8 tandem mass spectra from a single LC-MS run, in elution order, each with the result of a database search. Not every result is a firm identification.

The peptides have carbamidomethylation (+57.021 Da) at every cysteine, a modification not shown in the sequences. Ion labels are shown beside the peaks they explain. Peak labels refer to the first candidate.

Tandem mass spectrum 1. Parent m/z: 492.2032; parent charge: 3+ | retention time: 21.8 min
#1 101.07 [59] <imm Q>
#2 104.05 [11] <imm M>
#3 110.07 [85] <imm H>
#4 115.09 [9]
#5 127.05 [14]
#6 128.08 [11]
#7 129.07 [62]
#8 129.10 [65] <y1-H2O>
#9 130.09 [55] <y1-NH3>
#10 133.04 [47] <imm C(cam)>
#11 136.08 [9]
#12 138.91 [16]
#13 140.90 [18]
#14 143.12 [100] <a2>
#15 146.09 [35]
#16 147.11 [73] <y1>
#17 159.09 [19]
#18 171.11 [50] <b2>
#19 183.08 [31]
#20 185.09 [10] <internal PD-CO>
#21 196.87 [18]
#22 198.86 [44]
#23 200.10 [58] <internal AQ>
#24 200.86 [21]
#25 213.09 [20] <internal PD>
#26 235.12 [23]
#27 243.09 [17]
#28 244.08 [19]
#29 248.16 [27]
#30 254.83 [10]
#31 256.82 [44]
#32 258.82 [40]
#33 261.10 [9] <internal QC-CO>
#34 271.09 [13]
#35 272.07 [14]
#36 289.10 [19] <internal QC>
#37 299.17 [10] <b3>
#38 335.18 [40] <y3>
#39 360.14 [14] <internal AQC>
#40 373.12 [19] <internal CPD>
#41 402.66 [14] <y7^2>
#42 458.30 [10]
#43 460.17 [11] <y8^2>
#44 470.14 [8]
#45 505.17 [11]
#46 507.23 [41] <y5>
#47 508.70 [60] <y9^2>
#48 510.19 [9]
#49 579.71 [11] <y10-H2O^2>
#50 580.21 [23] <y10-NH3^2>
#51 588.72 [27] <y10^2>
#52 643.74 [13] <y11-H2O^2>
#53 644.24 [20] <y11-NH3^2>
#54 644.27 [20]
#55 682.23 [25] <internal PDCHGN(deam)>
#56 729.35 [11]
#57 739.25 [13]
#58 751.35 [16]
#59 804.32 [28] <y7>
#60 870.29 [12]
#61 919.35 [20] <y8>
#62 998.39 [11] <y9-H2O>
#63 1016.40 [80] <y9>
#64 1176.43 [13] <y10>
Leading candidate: VAQCPDCHGN(deam)GMK (confidence 98%)

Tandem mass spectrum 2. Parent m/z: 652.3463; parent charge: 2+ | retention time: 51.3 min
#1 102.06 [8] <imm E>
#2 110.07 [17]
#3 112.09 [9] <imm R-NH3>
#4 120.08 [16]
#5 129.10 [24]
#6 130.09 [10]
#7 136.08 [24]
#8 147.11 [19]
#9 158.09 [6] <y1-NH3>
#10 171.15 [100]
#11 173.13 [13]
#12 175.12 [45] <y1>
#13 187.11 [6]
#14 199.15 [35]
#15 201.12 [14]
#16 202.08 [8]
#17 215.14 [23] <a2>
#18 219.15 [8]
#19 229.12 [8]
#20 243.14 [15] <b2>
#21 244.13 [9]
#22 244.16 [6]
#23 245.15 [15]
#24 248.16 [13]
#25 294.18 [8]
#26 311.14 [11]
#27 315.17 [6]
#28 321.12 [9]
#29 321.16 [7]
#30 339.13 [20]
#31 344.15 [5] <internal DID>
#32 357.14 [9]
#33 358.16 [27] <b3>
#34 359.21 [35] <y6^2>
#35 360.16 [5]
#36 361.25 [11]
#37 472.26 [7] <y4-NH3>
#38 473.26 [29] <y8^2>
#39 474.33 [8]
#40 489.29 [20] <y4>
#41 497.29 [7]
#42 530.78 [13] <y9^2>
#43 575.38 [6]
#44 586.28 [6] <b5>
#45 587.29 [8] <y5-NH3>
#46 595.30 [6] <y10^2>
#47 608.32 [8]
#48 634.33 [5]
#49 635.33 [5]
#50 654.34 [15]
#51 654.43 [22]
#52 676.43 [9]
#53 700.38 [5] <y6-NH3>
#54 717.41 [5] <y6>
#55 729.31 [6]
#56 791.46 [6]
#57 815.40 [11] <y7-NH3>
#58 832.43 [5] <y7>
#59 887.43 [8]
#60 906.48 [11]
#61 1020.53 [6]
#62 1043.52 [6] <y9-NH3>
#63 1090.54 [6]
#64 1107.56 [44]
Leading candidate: LEDIDLDTGRR as its M+1 isotope (confidence 90%)

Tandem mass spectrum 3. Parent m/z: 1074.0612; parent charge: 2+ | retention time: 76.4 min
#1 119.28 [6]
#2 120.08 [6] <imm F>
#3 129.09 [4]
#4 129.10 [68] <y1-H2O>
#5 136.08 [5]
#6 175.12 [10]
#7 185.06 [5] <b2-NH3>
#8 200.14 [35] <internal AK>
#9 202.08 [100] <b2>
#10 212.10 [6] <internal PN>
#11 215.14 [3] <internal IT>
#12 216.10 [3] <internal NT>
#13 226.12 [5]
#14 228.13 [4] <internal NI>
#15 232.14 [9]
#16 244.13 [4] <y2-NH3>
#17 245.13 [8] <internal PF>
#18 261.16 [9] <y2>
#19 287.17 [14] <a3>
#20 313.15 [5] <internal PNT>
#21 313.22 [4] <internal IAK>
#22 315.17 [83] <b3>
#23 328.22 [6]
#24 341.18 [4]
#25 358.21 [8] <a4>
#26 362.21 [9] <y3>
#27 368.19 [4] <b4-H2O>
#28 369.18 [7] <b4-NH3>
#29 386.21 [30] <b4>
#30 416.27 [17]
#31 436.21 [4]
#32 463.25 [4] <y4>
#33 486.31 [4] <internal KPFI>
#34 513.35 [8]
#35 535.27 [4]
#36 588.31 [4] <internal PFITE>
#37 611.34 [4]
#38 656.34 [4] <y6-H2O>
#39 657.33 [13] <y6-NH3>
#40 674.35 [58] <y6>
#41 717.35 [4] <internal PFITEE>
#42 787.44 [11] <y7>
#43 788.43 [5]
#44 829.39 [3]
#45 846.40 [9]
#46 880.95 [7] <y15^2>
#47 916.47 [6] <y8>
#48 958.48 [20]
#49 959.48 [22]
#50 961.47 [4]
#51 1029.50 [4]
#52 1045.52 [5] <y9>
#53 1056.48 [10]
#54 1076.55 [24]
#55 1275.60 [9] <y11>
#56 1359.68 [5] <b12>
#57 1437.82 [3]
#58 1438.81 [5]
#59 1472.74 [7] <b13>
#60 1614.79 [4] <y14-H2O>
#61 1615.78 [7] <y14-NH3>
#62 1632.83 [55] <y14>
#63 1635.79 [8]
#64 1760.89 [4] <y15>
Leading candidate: SNIAKPFITEEELPNTTNK as its M+1 isotope (confidence 99%)

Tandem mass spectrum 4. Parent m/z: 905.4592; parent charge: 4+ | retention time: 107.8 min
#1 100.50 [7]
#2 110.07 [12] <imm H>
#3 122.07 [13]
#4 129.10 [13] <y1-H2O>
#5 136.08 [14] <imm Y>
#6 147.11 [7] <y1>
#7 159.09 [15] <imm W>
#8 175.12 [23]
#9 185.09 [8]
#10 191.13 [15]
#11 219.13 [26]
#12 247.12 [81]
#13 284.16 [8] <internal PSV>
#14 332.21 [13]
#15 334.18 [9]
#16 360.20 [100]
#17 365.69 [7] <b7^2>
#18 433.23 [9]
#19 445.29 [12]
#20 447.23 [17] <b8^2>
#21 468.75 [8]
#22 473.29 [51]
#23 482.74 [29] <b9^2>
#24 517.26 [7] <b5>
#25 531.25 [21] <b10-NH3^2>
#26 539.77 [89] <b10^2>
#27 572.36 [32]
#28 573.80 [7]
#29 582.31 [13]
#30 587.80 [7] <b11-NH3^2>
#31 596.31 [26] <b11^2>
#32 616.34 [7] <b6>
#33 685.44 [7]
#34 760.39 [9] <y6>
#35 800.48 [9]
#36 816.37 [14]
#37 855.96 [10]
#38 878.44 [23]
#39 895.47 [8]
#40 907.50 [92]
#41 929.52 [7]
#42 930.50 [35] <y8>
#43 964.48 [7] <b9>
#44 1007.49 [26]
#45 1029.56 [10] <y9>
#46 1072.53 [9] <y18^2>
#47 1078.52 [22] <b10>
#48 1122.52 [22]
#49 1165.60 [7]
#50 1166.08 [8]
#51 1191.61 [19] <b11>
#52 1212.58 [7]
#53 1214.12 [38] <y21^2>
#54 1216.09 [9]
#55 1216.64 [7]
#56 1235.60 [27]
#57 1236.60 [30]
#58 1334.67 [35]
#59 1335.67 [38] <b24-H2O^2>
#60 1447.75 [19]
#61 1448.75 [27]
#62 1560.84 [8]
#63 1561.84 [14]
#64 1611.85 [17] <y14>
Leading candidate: KGHGHVNYANIPSVMYTHPEVAWVGLNEEQLK as its M+1 isotope (confidence 90%)

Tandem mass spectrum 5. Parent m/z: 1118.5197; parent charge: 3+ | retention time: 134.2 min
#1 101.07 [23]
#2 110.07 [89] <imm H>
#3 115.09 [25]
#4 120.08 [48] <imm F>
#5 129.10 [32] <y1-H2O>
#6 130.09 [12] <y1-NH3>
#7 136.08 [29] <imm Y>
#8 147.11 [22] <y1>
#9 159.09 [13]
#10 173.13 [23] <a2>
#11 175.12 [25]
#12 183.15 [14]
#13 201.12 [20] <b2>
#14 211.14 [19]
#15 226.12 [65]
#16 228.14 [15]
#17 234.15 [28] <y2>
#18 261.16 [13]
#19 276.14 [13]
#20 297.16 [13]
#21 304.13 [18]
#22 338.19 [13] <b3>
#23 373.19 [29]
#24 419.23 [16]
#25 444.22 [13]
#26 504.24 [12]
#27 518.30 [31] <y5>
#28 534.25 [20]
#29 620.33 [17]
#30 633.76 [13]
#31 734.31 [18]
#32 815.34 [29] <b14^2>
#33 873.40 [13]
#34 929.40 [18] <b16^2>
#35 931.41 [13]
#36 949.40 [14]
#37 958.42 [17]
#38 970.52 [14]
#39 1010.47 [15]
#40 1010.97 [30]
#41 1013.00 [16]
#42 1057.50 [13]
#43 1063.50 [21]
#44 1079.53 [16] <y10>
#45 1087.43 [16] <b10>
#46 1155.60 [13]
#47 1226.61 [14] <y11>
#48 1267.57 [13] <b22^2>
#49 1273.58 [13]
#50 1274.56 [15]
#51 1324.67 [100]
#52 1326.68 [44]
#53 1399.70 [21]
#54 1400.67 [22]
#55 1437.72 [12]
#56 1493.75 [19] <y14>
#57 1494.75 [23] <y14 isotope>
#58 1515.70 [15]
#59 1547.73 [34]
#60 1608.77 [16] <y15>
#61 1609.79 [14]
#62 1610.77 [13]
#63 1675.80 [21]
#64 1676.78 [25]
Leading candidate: ISHCGICGSDLHEYLDGPIFFDGEINAVSK as its M+3 isotope (confidence 85%)

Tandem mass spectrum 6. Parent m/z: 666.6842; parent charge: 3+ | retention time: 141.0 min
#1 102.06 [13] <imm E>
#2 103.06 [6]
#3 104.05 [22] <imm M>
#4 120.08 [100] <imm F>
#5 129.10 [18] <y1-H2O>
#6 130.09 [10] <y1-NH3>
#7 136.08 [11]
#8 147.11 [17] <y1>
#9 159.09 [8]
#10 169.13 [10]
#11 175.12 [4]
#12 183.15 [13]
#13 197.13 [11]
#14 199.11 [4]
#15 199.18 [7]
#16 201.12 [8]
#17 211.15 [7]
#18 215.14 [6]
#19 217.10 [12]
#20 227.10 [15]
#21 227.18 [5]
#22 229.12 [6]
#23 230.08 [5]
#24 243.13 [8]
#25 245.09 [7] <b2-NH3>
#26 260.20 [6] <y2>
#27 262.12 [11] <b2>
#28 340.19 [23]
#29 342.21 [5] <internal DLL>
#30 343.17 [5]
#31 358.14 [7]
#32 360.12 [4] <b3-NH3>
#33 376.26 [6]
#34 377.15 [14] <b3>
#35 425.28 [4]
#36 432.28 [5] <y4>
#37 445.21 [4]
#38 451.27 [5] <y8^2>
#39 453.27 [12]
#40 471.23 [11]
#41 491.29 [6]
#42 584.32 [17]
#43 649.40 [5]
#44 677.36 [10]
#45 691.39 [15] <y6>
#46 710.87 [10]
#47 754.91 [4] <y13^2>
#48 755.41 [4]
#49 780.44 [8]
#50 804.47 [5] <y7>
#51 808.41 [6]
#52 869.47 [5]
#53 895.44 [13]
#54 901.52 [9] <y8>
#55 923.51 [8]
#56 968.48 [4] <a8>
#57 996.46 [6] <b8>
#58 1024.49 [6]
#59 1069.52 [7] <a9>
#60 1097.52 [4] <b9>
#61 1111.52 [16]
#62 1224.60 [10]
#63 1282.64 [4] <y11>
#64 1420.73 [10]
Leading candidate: FNDLLLEETPIMQTAIK with a sodium ion in place of a proton (+21.982 Da); the site is not settled (confidence 90%)

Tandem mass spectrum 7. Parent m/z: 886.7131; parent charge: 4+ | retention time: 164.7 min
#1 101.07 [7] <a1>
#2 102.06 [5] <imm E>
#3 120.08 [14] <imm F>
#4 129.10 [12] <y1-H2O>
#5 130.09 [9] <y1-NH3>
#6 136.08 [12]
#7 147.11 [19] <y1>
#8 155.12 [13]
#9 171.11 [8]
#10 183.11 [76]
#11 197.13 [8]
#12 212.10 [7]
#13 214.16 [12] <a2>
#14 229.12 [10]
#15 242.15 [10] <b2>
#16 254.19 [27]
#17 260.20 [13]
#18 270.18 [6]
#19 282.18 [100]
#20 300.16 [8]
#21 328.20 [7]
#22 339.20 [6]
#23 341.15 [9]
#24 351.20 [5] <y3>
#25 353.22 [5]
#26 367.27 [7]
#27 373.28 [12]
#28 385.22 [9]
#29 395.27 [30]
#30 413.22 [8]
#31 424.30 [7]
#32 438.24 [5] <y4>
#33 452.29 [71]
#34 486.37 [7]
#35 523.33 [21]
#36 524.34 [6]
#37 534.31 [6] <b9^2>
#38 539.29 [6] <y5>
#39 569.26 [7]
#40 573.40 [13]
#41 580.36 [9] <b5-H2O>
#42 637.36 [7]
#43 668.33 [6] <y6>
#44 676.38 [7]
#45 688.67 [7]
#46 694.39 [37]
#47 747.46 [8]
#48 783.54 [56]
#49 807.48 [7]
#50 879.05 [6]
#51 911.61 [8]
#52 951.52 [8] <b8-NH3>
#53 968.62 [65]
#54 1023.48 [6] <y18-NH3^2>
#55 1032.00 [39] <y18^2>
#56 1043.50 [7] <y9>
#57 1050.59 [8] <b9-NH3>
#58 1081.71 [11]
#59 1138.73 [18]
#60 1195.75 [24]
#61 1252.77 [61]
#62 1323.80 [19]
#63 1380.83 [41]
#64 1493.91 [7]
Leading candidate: QILDKELQVVEAIPNELDQSHVDFLETSGFK as its M+2 isotope (confidence 90%)

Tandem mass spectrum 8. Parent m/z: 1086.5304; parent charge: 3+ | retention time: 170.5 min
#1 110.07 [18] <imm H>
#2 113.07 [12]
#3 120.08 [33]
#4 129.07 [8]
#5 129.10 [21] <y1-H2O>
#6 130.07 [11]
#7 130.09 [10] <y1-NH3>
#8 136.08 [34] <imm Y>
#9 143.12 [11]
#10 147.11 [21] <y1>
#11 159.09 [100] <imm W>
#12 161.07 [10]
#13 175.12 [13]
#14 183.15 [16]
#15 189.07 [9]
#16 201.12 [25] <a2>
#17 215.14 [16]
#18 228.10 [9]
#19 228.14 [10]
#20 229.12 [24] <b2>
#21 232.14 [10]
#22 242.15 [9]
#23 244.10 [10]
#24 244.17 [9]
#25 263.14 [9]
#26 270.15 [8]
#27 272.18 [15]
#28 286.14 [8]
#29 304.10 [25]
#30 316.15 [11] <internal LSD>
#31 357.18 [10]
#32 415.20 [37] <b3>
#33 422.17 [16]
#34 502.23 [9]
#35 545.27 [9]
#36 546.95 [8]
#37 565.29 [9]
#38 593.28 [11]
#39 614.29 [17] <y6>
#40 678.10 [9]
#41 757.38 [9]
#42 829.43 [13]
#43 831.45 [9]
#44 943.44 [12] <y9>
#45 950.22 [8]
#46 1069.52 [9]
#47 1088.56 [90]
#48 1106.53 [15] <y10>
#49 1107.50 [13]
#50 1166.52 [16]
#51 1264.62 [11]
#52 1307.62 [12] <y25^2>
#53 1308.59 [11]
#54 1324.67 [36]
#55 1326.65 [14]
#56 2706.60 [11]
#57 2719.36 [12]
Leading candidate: VEWILSDLACSSNSITSTALYDTLGHDASK as its M+3 isotope (confidence 60%)

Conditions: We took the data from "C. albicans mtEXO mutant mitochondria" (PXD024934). Source organism: Candida albicans. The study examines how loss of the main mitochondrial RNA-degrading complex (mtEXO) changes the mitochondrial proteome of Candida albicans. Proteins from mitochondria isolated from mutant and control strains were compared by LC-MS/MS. Sample details: material: isolated mitochondria; extract: FASP trypsin digest. The digestion used trypsin. Setup: LTQ Orbitrap Elite, HCD.